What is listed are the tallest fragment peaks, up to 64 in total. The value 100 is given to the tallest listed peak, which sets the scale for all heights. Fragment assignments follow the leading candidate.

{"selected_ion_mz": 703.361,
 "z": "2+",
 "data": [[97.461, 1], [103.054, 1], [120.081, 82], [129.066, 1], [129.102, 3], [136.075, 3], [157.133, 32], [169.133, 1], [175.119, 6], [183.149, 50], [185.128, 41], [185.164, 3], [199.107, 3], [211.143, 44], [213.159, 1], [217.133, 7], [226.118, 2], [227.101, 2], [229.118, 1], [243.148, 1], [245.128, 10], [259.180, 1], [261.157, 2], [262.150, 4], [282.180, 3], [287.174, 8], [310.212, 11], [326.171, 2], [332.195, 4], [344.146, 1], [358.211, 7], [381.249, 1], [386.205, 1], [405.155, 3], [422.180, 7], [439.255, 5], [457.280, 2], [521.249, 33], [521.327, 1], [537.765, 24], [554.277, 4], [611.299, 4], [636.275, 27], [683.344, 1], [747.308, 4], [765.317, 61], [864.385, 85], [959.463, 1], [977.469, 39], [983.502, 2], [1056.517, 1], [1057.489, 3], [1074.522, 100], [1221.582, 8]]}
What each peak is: 175.12 [y1+ +R] | 262.15 [y2+ +S] | 422.18 [y3+ +C[Carbamidomethyl]] | 521.25 [y4+ +V] | 636.28 [y5+ +D] | 765.32 [y6+ +E] | 864.39 [y7+ +V] | 977.47 [y8+ +L] | 1074.52 [y9+ +P] | 537.77 [y9++] | 1221.58 [y10+ +F] | 611.30 [y10++] | 185.13 [b2+ +AL] | 332.20 [b3+ +F] | 405.16 [y3-NH3+] | 747.31 [y6-H2O+] | 959.46 [y8-H2O+] | 1056.52 [y9-H2O+] | 1057.49 [y9-NH3+] | 157.13 [a2+] | 183.15 [int. PL-CO] | 185.16 [int. LV-CO] | 211.14 [int. PL] | 213.16 [int. LV] | 217.13 [int. FP-CO] | 229.12 [int. VE] | 245.13 [int. FP] | 261.16 [int. LF] | 310.21 [int. PLV] | 344.15 [int. VED] | 358.21 [int. LFP] | 439.26 [int. PLVE] | 457.28 [int. FPLV] | 554.28 [int. PLVED] | 120.08 [immonium F]
ID: ALFPLVEDVC[Carbamidomethyl]SR
Est. probability: 0.99
PTMs: carbamidomethylation on C10 | Molecular formula: C62H100N16O19S | Explained intensity: 95% | Backbone bonds with an ion: 10 of 11 | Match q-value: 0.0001 | Measured neutral mass: 1404.707 Da | Order not shown by the fragments: A1-L2

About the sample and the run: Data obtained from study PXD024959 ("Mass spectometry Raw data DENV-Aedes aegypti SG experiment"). Species in the dataset: Aedes aegypti and Dengue virus. The proteins had been digested by trypsin.